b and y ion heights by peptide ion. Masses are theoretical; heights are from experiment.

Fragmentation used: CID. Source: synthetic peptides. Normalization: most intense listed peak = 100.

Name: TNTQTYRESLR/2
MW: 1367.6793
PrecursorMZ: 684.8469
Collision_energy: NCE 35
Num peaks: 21
216.098 25 b2
288.203 11 y2
317.146 11 b3
375.235 100 y3
412.225 13 y6²⁺
445.204 8 b4
462.749 14 y7²⁺
497.733 5 b8²⁺
504.278 57 y4
526.778 27 y8²⁺
546.252 6 b5
577.302 54 y9²⁺
597.791 3 b10²⁺
634.323 22 y10²⁺
660.379 14 y5
823.442 5 y6
865.416 35 b7
924.490 5 y7
994.459 76 b8
1081.491 21 b9
1194.575 90 b10

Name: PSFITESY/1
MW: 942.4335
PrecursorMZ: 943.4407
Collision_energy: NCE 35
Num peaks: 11
269.113 1 y2
332.160 18 b3
398.156 1 y3
445.245 45 b4
499.203 7 y4
546.292 35 b5
612.288 13 y5
675.335 92 b6
759.356 9 y6
762.367 100 b7
846.388 2 y7

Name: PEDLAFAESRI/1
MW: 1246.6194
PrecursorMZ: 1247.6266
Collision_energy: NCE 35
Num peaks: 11
375.235 6 y3
504.278 1 y4
575.315 1 y5
673.319 3 b6
722.383 2 y6
793.420 20 y7
873.399 3 b8
906.504 100 y8
1021.531 32 y9
1116.532 16 b10
1150.574 1 y10

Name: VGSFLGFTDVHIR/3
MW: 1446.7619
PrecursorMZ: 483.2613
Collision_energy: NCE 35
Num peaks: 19
157.097 3 b2
244.129 2 b3
262.669 8 y4²⁺
288.203 2 y2
370.706 2 y6²⁺
391.198 1 b4
425.262 100 y3
444.240 8 y7²⁺
472.751 33 y8²⁺
504.282 5 b5
529.293 19 y9²⁺
602.827 15 y10²⁺
637.332 4 b12²⁺
639.357 1 y5
646.343 57 y11²⁺
674.854 52 y12²⁺
740.405 2 y6
924.446 1 b9
944.495 1 y8

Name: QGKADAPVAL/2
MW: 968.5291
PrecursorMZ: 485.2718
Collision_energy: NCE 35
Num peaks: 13
203.139 20 y2
334.672 2 b7²⁺
384.206 15 b8²⁺
385.219 2 b4
399.260 11 y4
419.725 100 b9²⁺
421.243 2 y9²⁺
470.297 8 y5
500.246 3 b5
571.283 9 b6
668.336 1 b7
767.405 24 b8
838.442 5 b9

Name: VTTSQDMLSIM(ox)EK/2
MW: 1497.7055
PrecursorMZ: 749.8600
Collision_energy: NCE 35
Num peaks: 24
276.155 9 y2
389.203 3 b4
423.191 29 y3
491.733 2 y8²⁺
517.262 8 b5
536.275 19 y4
555.762 10 y9²⁺
599.278 14 y10²⁺
623.307 70 y5
632.289 25 b6
649.802 100 y11²⁺
700.326 27 y12²⁺
736.391 23 y6
763.329 5 b7
867.431 32 y7
876.413 18 b8
963.445 5 b9
982.458 70 y8
1076.529 6 b10
1110.517 28 y9
1197.549 35 y10
1223.565 9 b11
1298.597 26 y11
1352.607 7 b12

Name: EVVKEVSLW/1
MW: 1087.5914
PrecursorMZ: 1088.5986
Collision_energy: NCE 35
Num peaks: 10
405.213 3 y3
456.282 8 b4
504.282 2 y4
585.324 14 b5
684.393 36 b6
761.419 20 y6
771.425 14 b7
860.488 14 y7
884.509 100 b8
959.556 2 y8